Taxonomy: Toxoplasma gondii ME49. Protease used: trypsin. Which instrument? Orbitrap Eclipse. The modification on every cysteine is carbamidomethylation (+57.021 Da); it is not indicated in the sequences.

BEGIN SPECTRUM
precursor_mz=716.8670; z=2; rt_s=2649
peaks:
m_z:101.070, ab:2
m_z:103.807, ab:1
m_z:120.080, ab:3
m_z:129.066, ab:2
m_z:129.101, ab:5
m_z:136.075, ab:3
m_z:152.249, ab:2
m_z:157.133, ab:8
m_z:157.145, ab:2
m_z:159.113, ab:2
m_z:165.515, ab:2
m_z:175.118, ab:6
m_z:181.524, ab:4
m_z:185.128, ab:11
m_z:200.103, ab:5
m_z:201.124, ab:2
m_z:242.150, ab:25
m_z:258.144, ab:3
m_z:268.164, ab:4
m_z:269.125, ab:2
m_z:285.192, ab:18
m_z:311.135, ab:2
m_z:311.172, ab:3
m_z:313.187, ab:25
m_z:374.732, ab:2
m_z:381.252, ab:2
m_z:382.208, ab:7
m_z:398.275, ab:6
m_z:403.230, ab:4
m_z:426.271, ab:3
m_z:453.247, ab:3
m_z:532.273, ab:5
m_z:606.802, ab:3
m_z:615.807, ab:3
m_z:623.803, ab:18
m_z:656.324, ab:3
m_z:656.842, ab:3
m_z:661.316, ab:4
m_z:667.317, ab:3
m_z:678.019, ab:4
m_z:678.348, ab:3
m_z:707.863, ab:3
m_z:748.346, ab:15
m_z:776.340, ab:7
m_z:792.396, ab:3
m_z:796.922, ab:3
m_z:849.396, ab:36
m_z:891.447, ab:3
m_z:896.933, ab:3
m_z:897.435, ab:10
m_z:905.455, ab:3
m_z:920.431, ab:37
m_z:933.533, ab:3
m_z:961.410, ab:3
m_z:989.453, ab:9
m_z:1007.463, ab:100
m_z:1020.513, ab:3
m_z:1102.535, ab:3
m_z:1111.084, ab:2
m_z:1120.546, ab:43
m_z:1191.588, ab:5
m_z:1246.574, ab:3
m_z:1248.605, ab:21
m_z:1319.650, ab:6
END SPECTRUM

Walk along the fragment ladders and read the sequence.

At charge 2+, a precursor m/z of 716.8670 gives a neutral mass of 1431.719 Da.

Reading the y ions from the C-terminus, with water plus a proton (19.018) as the start:
y1 175.118: +156.100 = R
y3 403.230: +228.112 = a gap (could be D + L/I, or E + V, or M + P, in either order)
y4 532.273: +129.043 = E
y5 661.316: +129.043 = E
y6 748.346: +87.030 = S
y7 849.396: +101.050 = T
y8 920.431: +71.035 = A
y9 1007.463: +87.032 = S
y10 1120.546: +113.083 = L/I
y11 1191.588: +71.042 = A
y12 1248.605: +57.017 = G
y13 1319.650: +71.045 = A
From the final y ion to the whole peptide (MH+): 113.08 = L/I

b ions read from the N-terminal end; the starting point is a proton (1.007):
b2 185.128: +184.121 = a gap (could be A + L/I, in either order)
b3 242.150: +57.022 = G
b4 313.187: +71.037 = A
b5 426.271: +113.084 = L/I

These steps get as far as LAGALSATSEE<gap 228.112>R, leaving the gaps open. L is written for L/I.

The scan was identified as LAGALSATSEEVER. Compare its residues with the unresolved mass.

228.112: VE, 228.111 by calculation
Peptide mass: 1431.721 Da (calculated).

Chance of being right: 0.99
What each peak is: 175.118 y1, 403.230 y3, 532.273 y4, 661.316 y5, 748.346 y6, 849.396 y7, 920.431 y8, 1007.463 y9, 1120.546 y10, 1191.588 y11, 1248.605 y12, 1319.650 y13, 185.128 b2, 242.150 b3, 313.187 b4, 426.271 b5, 989.453 y9-18, 1102.535 y10-18, 615.807 y12-18^2, 157.133 a2, 285.192 a4, 398.275 a5, 707.863 precursor-18^2, 101.070 internal-AG-28, 129.066 internal-AG, 200.103 internal-AGA, 201.124 internal-LS